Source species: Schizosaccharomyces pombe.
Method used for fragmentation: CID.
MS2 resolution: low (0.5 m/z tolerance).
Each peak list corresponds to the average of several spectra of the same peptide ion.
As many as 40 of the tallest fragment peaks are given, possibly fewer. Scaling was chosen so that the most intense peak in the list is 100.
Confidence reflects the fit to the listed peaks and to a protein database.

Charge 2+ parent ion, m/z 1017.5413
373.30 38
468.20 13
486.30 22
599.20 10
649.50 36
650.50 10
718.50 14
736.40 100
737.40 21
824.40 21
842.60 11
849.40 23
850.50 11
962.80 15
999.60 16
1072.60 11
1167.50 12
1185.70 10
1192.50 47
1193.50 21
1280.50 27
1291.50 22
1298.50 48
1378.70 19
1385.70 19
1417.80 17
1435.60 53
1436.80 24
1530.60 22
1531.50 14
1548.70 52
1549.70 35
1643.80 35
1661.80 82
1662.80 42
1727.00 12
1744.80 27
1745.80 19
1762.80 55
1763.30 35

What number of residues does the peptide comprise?
Its length is 19 residues.

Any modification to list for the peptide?
No.

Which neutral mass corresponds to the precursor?
M = (m/z − 1.00728) × 2 = 2033.068 Da.

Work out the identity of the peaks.
373.30 y3, 468.20 b5-H2O or y4-H2O, 486.30 y4 or b5, 599.20 b6, 649.50 y5, 650.50 y5 M+1, 718.50 y13 2+, 736.40 y6, 737.40 y6 M+1, 824.40 b9-H2O or y15 2+, 842.60 b9, 849.40 y7, 850.50 y7 M+1, 962.80 y8, 1072.60 b11, 1167.50 b12-H2O, 1185.70 b12, 1192.50 y10, 1193.50 y10 M+1, 1280.50 b13-H2O, 1291.50 y11, 1298.50 b13, 1378.70 y12, 1385.70 b14, 1417.80 y13-H2O, 1435.60 y13, 1530.60 b15-H2O or y14-H2O, 1548.70 y14 or b15, 1643.80 b16-H2O, 1661.80 b16, 1662.80 b16 M+1, 1744.80 b17-H2O, 1745.80 b17-H2O M+1, 1762.80 b17

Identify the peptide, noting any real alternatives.
TGDLVLGSVDDLISYLTPR, secure